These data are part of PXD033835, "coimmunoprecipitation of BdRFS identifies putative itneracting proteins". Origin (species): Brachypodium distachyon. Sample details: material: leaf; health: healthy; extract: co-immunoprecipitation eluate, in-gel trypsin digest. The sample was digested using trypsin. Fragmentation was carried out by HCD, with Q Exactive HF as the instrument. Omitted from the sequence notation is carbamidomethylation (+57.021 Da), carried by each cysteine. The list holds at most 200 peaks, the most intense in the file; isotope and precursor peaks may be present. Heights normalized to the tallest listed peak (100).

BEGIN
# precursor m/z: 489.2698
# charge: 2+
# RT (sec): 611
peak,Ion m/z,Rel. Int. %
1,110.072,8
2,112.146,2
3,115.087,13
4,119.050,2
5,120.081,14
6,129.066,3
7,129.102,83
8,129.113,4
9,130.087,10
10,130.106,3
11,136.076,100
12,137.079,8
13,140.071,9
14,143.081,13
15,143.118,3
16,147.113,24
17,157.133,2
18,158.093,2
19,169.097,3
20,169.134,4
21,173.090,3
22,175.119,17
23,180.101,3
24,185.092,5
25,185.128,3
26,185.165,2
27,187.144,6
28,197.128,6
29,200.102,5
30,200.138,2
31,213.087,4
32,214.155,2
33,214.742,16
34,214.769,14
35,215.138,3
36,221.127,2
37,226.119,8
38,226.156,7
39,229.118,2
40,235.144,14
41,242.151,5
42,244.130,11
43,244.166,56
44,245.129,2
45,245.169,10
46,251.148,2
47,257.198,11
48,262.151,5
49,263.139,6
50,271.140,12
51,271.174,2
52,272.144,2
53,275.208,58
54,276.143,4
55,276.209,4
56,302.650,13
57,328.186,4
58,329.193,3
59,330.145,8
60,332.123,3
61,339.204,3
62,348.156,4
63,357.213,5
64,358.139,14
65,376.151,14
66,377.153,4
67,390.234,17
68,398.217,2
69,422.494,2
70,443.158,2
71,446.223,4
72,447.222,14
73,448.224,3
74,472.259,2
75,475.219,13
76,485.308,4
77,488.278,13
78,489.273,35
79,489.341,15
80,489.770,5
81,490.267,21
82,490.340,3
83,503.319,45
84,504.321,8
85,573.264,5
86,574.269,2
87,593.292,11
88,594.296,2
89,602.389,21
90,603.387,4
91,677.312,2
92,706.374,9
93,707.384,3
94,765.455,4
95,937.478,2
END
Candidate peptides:
- [Gln->pyro-Glu]-QTYVLDKK (confidence 99%)
Molecular formula: C45H72N10O14; Precursor mass error: +2.1 ppm; Share of listed intensity explained: 58%; Measured neutral mass: 976.525 Da
Assignments: y1-H2O+ 129.102, y1-NH3+ 130.087, y1-H2O+ 13C 130.106, Y immonium 136.076, Y immonium 13C 137.079, y1+ 147.113, a2+ 185.092, b2+ 213.087, LD internal 229.118, YV-CO internal 235.144, DK internal 244.130, y2-H2O+ 257.198, YV internal 263.139, y2+ 275.208, y2+ 13C 276.209, VLD internal 328.186, a3+ 348.156, LDK internal 357.213, b3-H2O+ 358.139, b3+ 376.151, b3+ 13C 377.153, y3+ 390.234, a4+ 447.222, a4+ 13C 448.224, b4+ 475.219, y4-H2O+ 485.308, precursor++ 489.273, precursor++ 13C 489.770, y4+ 503.319, y4+ 13C 504.321, y5+ 602.389, y5+ 13C 603.387, y6+ 765.455